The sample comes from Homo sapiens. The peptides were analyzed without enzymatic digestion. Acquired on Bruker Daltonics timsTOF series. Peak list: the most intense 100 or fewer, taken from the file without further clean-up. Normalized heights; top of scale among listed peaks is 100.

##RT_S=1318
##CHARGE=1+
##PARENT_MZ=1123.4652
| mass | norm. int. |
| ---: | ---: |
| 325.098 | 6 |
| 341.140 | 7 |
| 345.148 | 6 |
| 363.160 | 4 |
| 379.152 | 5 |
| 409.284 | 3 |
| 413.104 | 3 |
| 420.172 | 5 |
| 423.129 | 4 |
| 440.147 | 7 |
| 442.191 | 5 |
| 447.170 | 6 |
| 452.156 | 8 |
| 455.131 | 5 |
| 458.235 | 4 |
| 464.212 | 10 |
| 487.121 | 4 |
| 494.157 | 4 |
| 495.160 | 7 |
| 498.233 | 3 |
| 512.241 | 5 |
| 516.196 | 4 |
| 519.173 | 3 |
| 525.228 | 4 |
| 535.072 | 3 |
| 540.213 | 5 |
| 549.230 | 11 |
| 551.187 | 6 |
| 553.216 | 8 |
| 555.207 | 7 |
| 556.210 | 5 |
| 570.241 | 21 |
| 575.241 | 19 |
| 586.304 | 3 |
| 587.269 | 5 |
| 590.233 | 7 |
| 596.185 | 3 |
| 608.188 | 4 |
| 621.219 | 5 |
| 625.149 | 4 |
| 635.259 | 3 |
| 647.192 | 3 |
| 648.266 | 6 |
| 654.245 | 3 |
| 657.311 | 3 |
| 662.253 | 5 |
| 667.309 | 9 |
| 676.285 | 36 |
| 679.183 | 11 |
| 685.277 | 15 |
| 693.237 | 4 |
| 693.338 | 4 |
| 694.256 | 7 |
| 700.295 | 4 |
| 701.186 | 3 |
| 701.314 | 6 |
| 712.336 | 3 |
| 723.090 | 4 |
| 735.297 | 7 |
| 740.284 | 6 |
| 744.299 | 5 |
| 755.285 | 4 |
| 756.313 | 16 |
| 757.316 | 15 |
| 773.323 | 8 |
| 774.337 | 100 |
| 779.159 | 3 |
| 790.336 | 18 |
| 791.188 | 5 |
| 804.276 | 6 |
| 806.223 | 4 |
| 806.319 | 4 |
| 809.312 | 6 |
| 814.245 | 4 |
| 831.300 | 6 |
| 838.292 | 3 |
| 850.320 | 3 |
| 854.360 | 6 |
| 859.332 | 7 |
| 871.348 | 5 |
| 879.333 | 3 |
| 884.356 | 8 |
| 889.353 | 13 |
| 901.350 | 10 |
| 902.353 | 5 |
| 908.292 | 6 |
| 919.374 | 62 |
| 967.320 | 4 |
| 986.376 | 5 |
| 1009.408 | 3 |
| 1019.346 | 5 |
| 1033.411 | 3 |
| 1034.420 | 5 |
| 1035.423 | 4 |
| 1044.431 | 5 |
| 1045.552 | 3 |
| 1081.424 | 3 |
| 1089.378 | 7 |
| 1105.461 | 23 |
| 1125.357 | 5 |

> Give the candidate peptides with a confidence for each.
AYDPQTNEW (99%)

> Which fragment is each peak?
  549.23 y4
  774.34 y6
  889.35 y7
  447.17 b4
  575.24 b5
  676.29 b6
  790.34 b7
  919.37 b8
  756.31 y6-H2O
  871.35 y7-H2O
  1034.42 y8-H2O
  773.32 b7-NH3
  901.35 b8-H2O
  1105.46 prec-H2O
  341.14 int. DPQ
  442.19 int. DPQT
  570.24 int. PQTNE
  757.32 y6-H2O iso1
  902.35 b8-H2O iso1
  1035.42 y8-H2O iso1

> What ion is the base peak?
m/z 774.337 = y6; the last 6 residues (PQTNEW), charge 1+.

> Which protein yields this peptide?
Kelch-like protein 5 (KLHL5, Q96PQ7), residues 727 to 735.